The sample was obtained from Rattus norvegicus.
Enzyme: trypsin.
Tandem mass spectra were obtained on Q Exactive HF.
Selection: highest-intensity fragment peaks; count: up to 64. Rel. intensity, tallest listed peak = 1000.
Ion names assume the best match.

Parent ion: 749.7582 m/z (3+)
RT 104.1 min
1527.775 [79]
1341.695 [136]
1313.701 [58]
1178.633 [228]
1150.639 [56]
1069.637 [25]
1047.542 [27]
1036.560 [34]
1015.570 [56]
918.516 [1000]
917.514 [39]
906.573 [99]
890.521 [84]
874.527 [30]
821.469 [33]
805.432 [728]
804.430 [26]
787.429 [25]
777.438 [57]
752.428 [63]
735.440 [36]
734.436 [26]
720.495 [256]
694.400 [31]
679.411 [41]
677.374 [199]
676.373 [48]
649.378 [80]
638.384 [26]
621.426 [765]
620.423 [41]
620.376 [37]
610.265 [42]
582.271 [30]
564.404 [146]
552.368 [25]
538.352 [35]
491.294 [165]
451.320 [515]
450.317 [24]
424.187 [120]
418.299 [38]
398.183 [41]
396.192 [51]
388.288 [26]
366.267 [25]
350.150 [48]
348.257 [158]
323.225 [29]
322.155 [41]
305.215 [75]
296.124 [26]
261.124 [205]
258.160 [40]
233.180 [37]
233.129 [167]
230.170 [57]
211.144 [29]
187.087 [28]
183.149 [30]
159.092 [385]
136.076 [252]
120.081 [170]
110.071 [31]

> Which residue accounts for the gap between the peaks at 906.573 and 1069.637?
Peak-to-peak difference 163.064; matches tyrosine (Y), residue mass 163.063.

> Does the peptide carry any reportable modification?
Yes. Reportable: a TMTpro tag on the N-terminus and a TMTpro tag on K12.

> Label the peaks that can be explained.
{"451.320": "y1", "564.404": "y2", "621.426": "y3", "720.495": "y4", "906.573": "y5", "1069.637": "y6", "491.294": "b1", "677.374": "b2", "805.432": "b3", "918.516": "b4", "1015.570": "b5", "1178.633": "b6", "1341.695": "b7", "1527.775": "b8", "787.429": "b3-18", "649.378": "a2", "777.438": "a3", "890.521": "a4", "1150.639": "a6", "1313.701": "a7", "183.149": "int LP-28", "211.144": "int LP", "233.129": "int PY-28", "261.124": "int PY", "322.155": "int YW-28", "350.150": "int YW", "424.187": "int PYY", "610.265": "int PYYW", "136.076": "imm Y", "159.092": "imm W", "305.215": "cleaved tag"}

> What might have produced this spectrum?
(tmtpro)-WWQLPYYWVGIK(tmtpro) [firm, 99%]

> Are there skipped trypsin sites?
Zero missed sites.